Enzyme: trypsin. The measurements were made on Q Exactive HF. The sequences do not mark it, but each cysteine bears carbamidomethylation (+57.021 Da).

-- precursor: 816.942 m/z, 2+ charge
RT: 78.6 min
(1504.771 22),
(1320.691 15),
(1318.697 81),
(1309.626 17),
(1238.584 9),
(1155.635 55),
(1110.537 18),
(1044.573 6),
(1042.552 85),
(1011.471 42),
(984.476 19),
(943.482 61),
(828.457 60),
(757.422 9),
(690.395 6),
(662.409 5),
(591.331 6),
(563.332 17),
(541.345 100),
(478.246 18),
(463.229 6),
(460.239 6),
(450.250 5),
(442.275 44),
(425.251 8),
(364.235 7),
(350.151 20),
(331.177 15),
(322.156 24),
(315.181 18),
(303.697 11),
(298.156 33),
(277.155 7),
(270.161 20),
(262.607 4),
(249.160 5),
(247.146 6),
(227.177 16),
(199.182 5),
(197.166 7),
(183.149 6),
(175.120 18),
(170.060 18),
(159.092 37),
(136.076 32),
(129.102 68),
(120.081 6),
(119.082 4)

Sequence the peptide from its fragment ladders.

For the precursor at m/z 816.942 in charge state 2+, the neutral mass is 1631.869 Da.

In the y series, reading runs from the C-terminus and begins at water plus a proton (19.018):
y1 175.120: +156.102 = R
y? 442.275: +267.155 = an unread stretch
y? 541.345: +99.070 = V
y? 757.422: +216.077 = possibly D + T, or E + S (order not shown)
y? 828.457: +71.035 = A
y? 943.482: +115.025 = D
y? 1042.552: +99.070 = V
y? 1155.635: +113.083 = L/I
y? 1318.697: +163.062 = Y
y? 1504.771: +186.074 = W
Taking the last y ion from MH+ leaves 128.11 = K

b ladder (N-terminus first), start = proton (1.007):
b2 315.181: +314.174 = possibly K + W (order not shown)
b3 478.246: +163.065 = Y
b4 591.331: +113.085 = L/I
b5 690.395: +99.064 = V

Reading, N- to C-terminus: KWYLVDA<gap 216.077>V<gap 267.155>R (unresolved stretches are given as masses). Each L may be isoleucine.

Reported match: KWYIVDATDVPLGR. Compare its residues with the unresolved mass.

216.077 = TD (calculated 216.075)
267.155 = PLG (calculated 267.158)
Its calculated mass is 1631.867 Da, and the precursor gives 1631.869.

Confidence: secure
Fragment annotation:
- Imm-Y, 136.076
- Imm-W, 159.092
- y1, 175.120
- int(YI-CO), 249.160
- int(YI), 277.155
- b2-NH3, 298.156
- b2, 315.181
- int(WY-CO), 322.156
- int(WY), 350.151
- y4-NH3, 425.251
- y4, 442.275
- a3, 450.250
- b3-H2O, 460.239
- b3, 478.246
- y5, 541.345
- a4, 563.332
- b4, 591.331
- b5, 690.395
- y7, 757.422
- y8, 828.457
- y9, 943.482
- y10, 1042.552
- y11, 1155.635
- y12, 1318.697
- y13, 1504.771